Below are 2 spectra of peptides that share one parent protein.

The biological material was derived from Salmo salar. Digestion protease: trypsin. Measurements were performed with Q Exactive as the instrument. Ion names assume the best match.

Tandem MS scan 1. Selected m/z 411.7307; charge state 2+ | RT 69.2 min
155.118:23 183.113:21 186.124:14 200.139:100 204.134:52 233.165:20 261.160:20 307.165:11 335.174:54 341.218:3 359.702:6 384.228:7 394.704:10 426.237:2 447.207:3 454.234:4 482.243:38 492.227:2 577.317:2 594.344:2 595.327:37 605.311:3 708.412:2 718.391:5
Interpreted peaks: 204.134 is y2, 335.174 is y3, 482.243 is y4, 595.327 is y5, 708.412 is y6, 341.218 is b3, 186.124 is y2-H2O, 200.139 is a2, 233.165 is internal LF-CO, 261.160 is internal LF
Best candidate: NILFMGK
Certainty: 99%

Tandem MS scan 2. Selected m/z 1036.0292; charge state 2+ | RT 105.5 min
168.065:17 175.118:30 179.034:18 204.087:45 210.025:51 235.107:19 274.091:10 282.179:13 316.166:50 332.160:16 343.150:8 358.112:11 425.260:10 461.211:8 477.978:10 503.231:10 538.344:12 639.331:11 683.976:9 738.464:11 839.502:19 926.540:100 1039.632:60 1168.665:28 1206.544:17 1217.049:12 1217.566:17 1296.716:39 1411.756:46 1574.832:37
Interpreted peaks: 175.118 is y1, 425.260 is y3, 538.344 is y4, 738.464 is y6, 839.502 is y7, 926.540 is y8, 1039.632 is y9, 1168.665 is y10, 1296.716 is y11, 1411.756 is y12, 1574.832 is y13, 235.107 is b2, 316.166 is b3-H2O
Best candidate: FSVYYDQEISTSILHLR
Certainty: 99%

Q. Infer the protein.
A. Thyroxine-binding globulin (LOC106585699, A0A1S3PJY5).

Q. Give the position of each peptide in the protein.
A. FSVYYDQEISTSILHLR (331-347), NILFMGK (486-492).

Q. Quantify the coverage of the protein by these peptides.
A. Residues covered: 24; residues in the protein: 499; coverage: 5%.